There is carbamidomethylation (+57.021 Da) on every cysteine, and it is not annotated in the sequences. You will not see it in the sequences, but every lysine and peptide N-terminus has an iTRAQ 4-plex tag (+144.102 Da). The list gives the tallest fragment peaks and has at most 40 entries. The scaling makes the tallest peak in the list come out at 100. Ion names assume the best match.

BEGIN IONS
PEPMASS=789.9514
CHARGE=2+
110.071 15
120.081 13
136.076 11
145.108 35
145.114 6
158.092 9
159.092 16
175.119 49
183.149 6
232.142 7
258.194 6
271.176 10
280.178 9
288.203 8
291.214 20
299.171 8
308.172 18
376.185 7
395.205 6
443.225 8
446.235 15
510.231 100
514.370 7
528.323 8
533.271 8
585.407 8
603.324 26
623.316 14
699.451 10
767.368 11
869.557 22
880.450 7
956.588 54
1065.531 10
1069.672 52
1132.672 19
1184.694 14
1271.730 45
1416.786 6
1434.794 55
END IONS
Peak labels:
- 136.076: Y immonium
- 145.108: tag ion
- 158.092: y(1)-NH3
- 175.119: y(1)
- 271.176: y(2)-NH3
- 280.178: a(1)
- 288.203: y(2)
- 299.171: int(LNA)
- 308.172: b(1)
- 395.205: b(2)
- 510.231: b(3)
- 514.370: y(4)
- 585.407: y(5)
- 623.316: b(4)
- 699.451: y(6)
- 767.368: b(6)
- 869.557: y(8)
- 880.450: b(7)
- 956.588: y(9)
- 1065.531: b(9)
- 1069.672: y(10)
- 1184.694: y(11)
- 1271.730: y(12)
Peptide: YSDISGLNALLLR
ID confidence: 0.99
Competing matches: -
Precursor error: -1.0 ppm | Intensity explained: 68% | Backbone bonds with an ion: 11 of 12 | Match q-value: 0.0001 | Protein match: GPI-anchor transamidase component PIGS (Pigs, Q6PD26) | Protein positions: 48-60 | Protein's organism: Mus musculus | Precursor neutral mass: 1577.888 Da | Specificity: one end was not made by the enzyme | Order taken from the database: none

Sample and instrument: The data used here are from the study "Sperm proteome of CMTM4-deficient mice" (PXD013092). The biological source of the sample is Mus musculus. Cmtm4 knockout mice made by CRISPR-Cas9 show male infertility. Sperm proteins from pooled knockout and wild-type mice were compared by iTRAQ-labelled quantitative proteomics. Sample details: material: sperm; itraq mix: Cmtm4 knockout and wild type. The digest was prepared with trypsin. The spectra were recorded on Q Exactive.